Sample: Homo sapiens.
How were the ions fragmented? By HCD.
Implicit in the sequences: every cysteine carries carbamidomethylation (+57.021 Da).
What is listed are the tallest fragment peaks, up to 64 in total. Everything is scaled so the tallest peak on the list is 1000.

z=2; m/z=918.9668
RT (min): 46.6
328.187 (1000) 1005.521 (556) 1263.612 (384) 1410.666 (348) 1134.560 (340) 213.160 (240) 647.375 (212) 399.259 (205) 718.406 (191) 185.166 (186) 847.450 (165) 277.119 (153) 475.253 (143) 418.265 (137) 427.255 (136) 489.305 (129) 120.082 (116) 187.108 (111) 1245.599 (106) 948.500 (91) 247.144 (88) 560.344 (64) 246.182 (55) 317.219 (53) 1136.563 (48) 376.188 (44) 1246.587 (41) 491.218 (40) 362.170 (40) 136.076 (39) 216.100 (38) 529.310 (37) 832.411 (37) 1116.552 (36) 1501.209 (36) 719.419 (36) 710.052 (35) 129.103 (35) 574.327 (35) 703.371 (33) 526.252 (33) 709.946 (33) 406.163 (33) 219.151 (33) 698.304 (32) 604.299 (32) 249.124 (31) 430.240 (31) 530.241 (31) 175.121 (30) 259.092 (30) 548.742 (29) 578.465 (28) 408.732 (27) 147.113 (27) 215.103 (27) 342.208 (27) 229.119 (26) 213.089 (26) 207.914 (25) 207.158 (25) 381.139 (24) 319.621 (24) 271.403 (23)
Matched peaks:
147.113,y1
246.182,y2
317.219,y3
418.265,y4
489.305,y5
560.344,y6
647.375,y7
718.406,y8
847.450,y9
948.500,y10
1005.521,y11
1134.560,y12
1263.612,y13
1410.666,y14
213.160,b2
328.187,b3
427.255,b4
574.327,b5
703.371,b6
832.411,b7
129.103,y1-H2O
1116.552,y12-H2O
1245.599,y13-H2O
1246.587,y13-NH3
185.166,a2
399.259,a4
187.108,internal-DV-CO
215.103,internal-DV
219.151,internal-VF-CO
229.119,internal-LD
247.144,internal-VF
249.124,internal-FE-CO
259.092,internal-EE
277.119,internal-FE
362.170,internal-DVF
376.188,internal-VFE
406.163,internal-FEE
475.253,internal-LDVF
491.218,internal-DVFE
120.082,F immonium
Call: VLDVFEEGTEASAATAVK
Probability: 99%
Next best: n/a
PTMs: none; Theoretical neutral mass: 1835.9153 Da; Mass error: +2.1 ppm; Share of listed intensity explained: 89%; Cleavages seen: 16 of 17; Protein match: Alpha-1-antichymotrypsin (SERPINA3, P01011)